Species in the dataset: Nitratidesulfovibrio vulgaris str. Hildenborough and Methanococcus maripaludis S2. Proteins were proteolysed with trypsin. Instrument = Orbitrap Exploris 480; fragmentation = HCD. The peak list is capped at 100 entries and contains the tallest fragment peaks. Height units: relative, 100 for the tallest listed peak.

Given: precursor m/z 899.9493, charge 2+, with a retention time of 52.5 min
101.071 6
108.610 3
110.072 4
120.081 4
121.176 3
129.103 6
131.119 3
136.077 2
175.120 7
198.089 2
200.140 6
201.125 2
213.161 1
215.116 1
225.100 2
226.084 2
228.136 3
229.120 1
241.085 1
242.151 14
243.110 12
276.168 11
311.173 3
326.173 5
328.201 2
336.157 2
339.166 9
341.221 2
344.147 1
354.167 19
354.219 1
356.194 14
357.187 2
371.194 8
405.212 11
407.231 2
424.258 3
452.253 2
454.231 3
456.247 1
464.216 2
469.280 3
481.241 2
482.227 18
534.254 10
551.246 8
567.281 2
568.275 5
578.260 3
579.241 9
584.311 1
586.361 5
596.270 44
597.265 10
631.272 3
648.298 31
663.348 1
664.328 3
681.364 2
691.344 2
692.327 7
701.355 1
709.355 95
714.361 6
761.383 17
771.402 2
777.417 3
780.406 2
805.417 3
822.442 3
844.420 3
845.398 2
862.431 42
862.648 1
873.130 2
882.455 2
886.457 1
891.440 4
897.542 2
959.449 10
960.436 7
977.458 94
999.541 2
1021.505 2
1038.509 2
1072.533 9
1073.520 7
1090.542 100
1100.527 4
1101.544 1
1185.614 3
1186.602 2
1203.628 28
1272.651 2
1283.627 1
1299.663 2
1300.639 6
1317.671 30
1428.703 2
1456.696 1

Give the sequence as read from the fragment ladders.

The 2+ precursor at m/z 899.9493 corresponds to a neutral mass of 1797.884 Da.

y series read C-terminus first; origin at water plus a proton (19.018):
y1 175.120: +156.102 = R
y2 276.168: +101.048 = T
y3 405.212: +129.044 = E
y4 534.254: +129.042 = E
y5 648.298: +114.044 = N
y6 761.383: +113.085 = L/I
y7 862.431: +101.048 = T
y8 977.458: +115.027 = D
y9 1090.542: +113.084 = L/I
y10 1203.628: +113.086 = L/I
y11 1317.671: +114.043 = N
Delta (MH+ - last y): 481.22 = an unassigned stretch

Start at 1.007 (a proton) and follow the b series from the N-terminus:
b2 241.085: +240.078 = a mass that would fit C + H
b3 354.167: +113.082 = L/I
b4 482.227: +128.060 = Q
b5 596.270: +114.043 = N
b6 709.355: +113.085 = L/I
b7 822.442: +113.087 = L/I
b9 1038.509: +216.067 = a mass that would fit D + T, or E + S

What the steps support is [240.078 Da]LQNLLDTLNEETR; they leave the rest open. Mass does not tell L from I, so L stands for either.

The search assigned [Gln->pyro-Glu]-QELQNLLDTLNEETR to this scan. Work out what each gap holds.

The gap of 240.078 is [Gln->pyro-Glu]-QE, calculated 240.075.
The peptide's calculated mass is 1797.874 Da.

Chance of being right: 99%
Labelled peaks:
y1 +R: 175.120
y2 +T: 276.168
y3 +E: 405.212
y4 +E: 534.254
y5 +N: 648.298
y6 +L: 761.383
y7 +T: 862.431
y8 +D: 977.458
y9 +L: 1090.542
y10 +L: 1203.628
y11 +N: 1317.671
b2 +[Gln->pyro-Glu]-QE: 241.085
b3 +L: 354.167
b4 +Q: 482.227
b5 +N: 596.270
b6 +L: 709.355
b7 +L: 822.442
b9 +DT: 1038.509
y5-NH3: 631.272
y7-NH3: 845.398
y8-H2O: 959.449
y8-NH3: 960.436
y9-H2O: 1072.533
y9-NH3: 1073.520
y10-H2O: 1185.614
y10-NH3: 1186.602
y11-H2O: 1299.663
y11-NH3: 1300.639
y12-NH3: 1428.703
y12-H2O 2+: 714.361
y13-NH3 2+: 771.402
b3-H2O: 336.157
b4-H2O: 464.216
b5-H2O: 578.260
b5-NH3: 579.241
b6-H2O: 691.344
b6-NH3: 692.327
b7-NH3: 805.417
a3: 326.173
a4: 454.231
a5: 568.275
a6: 681.364
prec-NH3 2+: 891.440
NL-CO internal: 200.140
LD-CO internal: 201.125
QN-CO internal: 215.116
NL internal: 228.136
LD internal: 229.120
LQ internal: 242.151
QN internal: 243.110
NLL internal: 341.221
LQN internal: 356.194
ELQ internal: 371.194
NLLD internal: 456.247
LQNL internal: 469.280
Imm-Q: 101.071